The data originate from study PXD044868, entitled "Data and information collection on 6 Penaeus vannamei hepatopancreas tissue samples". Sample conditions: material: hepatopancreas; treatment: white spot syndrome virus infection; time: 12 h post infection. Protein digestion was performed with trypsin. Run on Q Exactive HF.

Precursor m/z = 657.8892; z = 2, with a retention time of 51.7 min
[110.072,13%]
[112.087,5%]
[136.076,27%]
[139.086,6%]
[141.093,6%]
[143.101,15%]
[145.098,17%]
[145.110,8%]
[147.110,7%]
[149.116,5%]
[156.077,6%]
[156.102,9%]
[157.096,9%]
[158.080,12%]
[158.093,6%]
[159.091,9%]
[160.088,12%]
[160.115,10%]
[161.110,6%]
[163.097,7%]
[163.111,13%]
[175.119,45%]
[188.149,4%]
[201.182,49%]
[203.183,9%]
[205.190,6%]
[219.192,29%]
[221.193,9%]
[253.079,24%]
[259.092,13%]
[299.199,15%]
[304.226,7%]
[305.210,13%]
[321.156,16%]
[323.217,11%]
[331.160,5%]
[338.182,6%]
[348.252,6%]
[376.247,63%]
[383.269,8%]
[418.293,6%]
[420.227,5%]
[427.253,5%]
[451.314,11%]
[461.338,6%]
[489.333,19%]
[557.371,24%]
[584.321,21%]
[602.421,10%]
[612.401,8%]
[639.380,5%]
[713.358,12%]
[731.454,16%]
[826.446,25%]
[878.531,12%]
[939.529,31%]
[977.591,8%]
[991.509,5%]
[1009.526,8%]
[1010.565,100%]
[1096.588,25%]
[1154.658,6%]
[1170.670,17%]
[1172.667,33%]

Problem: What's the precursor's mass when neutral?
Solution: Neutral mass = 2 × (m/z − 1.00728) = 1313.764 Da.

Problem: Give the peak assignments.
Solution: b1 at 376.247 | y1 at 175.119 | y7 at 939.529 | imm Y at 136.076 | y6 at 826.446 | y4 at 584.321 | b2 at 489.333 | b4 at 731.454 | y2-NH3 at 321.156 | cleaved tag at 305.210 | b5 at 878.531 | y5 at 713.358 | b3 at 602.421 | b6 at 977.591 | y2 at 338.182 | y1-NH3 at 158.093 | a1 at 348.252 | a2 at 461.338 | y3-NH3 at 420.227 | imm R-NH3 at 112.087

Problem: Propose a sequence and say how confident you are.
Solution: [iTRAQ8plex]-AIIEFVYR - 0.99

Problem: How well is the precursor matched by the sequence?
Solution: The error is -0.9 ppm, given a calculated m/z of 657.8898.

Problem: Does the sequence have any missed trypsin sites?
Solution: No missed sites.

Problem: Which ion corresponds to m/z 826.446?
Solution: m/z 826.446 is y6: the last 6 residues (IEFVYR), charge 1+.

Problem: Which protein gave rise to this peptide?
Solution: Putative homeobox protein 2-like isoform X2 (C7M84_011027, A0A423T2A4), residues 68 to 75.